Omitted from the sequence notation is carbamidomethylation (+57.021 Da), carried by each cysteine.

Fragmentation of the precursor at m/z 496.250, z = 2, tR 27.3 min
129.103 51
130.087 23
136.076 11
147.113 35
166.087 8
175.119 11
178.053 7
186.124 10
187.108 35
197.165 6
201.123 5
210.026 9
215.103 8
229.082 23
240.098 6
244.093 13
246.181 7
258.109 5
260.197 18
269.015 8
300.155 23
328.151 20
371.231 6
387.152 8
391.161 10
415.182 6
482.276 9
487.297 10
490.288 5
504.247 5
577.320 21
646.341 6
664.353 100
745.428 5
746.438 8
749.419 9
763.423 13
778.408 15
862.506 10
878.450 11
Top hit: [Acetyl]-ADVSSTELK - secure, 99%
Elemental formula: C41H70N10O18
Monoisotopic mass: 990.4870 Da
Backbone bonds with an ion: 7 of 8
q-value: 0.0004
Organism: Dictyostelium discoideum
Interpreted peaks: {"y1-18": 129.103, "y1-17": 130.087, "y1": 147.113, "VS internal": 187.108, "DV internal": 215.103, "b2": 229.082, "y2": 260.197, "a3": 300.155, "b3": 328.151, "y3-18": 371.231, "b4": 415.182, "y4": 490.288, "y5": 577.320, "y6-18": 646.341, "y6": 664.353, "y7": 763.423, "y8": 878.450}

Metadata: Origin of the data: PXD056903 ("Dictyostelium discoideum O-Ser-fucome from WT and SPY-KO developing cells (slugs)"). The sample was prepared from Dictyostelium discoideum. Anti-FOS antibody bead immunoprecipitation from CHAPS lysate, elution with methylfucoside in urea, reduction, alkylation, LysC/trypsin digestion, C18 cleanup; nanoLC 75 min gradient, Q Exactive Plus, stepped HCD, top 20. Sample conditions: strain: AX3; genotype: wild type; treatment: immunoprecipitation with anti-O-Ser-fucose antibody; extract: anti-FOS immunoprecipitate. The digesting enzyme was trypsin. Acquisition details: instrument Q Exactive Plus, fragmentation HCD.